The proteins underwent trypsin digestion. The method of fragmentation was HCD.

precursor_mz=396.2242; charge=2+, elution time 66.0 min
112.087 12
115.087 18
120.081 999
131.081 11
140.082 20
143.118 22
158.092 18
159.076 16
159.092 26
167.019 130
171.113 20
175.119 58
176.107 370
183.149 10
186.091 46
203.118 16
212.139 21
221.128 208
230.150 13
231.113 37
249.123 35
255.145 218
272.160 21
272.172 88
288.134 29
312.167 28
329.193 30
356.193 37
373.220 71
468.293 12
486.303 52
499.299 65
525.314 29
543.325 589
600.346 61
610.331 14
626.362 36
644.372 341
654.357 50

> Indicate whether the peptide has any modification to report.
The answer is no.

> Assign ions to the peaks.
R-NH3 immonium 112.087
F immonium 120.081
internal TG-CO 131.081
internal GL-CO 143.118
y1-NH3 158.092
internal TG 159.076
internal GL 171.113
y1 175.119
a2 221.128
b2-H2O 231.113
b2 249.123
y2-NH3 255.145
internal TGL 272.160
y2 272.172
b3-H2O 288.134
y3-NH3 356.193
y3 373.220
y4-H2O 468.293
y4 486.303
y5-H2O 525.314
y5 543.325
y6-H2O 626.362
y6 644.372

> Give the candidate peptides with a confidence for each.
FTGLTPR (very high)